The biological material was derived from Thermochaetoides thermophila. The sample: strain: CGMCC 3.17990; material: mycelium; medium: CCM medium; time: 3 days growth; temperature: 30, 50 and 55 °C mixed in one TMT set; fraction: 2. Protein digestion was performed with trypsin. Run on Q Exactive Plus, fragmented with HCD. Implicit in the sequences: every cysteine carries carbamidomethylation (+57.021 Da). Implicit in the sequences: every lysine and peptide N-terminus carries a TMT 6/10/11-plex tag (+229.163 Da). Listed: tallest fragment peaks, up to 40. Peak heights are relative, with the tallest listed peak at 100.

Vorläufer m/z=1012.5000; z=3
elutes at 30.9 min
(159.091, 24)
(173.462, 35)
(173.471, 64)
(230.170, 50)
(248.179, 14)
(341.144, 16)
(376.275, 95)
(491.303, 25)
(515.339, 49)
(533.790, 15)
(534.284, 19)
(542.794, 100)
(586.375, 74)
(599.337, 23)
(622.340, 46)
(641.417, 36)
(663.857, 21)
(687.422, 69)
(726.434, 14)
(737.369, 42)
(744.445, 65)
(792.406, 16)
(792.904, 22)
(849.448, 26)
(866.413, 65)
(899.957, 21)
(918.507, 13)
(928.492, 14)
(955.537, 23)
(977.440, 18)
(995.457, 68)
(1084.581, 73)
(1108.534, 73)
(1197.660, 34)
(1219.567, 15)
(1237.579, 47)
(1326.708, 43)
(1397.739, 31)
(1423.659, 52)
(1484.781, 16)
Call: SVVATGPNELEASQWELEEDMDK (prob. 0.99)
Formula: C125[13C]8H209N29[15N]2O47S
Matched intensity: 72%
Backbone bonds with an ion: 19 of 22
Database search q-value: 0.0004
Source protein: Peptidase M1 leukotriene A4 hydrolase/aminopeptidase C-terminal domain-containing protein (CTHT_0062520, G0SE57)
Protein positions: 216-238
Measured neutral mass: 3034.478 Da
Order taken from the database: S1-V3, P7-N8
Peak annotations: {"immonium W": 159.091, "intact tag": 230.170, "int. PNE": 341.144, "y1": 376.275, "y2": 491.303, "b3": 515.339, "b4": 586.375, "y3": 622.340, "b5": 687.422, "b6-H2O": 726.434, "y4": 737.369, "b6": 744.445, "y5": 866.413, "b8": 955.537, "y6-H2O": 977.440, "y6": 995.457, "b9": 1084.581, "y7": 1108.534, "b10": 1197.660, "y8-H2O": 1219.567, "y8": 1237.579, "b11": 1326.708, "b12": 1397.739, "y9": 1423.659, "b13": 1484.781}